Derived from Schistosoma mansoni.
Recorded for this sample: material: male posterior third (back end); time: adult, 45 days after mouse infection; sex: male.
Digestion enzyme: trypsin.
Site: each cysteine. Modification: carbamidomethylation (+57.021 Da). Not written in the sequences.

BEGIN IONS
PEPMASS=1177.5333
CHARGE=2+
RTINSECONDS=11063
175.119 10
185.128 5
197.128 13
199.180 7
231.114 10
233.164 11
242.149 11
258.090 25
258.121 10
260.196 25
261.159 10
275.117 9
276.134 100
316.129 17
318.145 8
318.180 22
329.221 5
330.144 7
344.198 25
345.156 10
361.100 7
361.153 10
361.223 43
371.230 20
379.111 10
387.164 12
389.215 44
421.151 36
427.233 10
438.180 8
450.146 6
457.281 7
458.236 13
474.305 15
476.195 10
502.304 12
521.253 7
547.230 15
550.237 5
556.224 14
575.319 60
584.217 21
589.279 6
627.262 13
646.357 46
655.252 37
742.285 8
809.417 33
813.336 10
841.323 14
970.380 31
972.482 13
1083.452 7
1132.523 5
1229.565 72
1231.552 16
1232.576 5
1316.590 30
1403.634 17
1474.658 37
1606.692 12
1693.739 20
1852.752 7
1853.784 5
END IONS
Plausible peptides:
1. AGFLLCSMASSPCYYAWELK (99%)
Chemical formula: C107H156N24O30S3
Precursor mass error: -2.6 ppm
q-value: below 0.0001
Stretches of unproven order: A1-F3, C6-M8, W17-E18, L19-K20
Identified fragments: 276.134 [b3], 1229.565 [y9], 575.319 [y4], 646.357 [y5], 389.215 [b4], 361.223 [a4], 655.252 [int PCYYA], 1474.658 [y12], 421.151 [int PCY], 809.417 [y6], 1316.590 [y10], 258.090 [int PC], 260.196 [y2], 318.180 [int GFL], 584.217 [int PCYY], 371.230 [y3-18], 1403.634 [y11], 316.129 [int WE], 474.305 [a5], 972.482 [y7], 387.164 [int AWE], 502.304 [b5], 233.164 [int FL-28], 261.159 [int FL], 379.111 [int CSM], 258.121 [b3-18], 361.153 [int LCS], 1852.752 [y15], 361.100 [int CSM-18], 450.146 [int CSMA], 1132.523 [y8]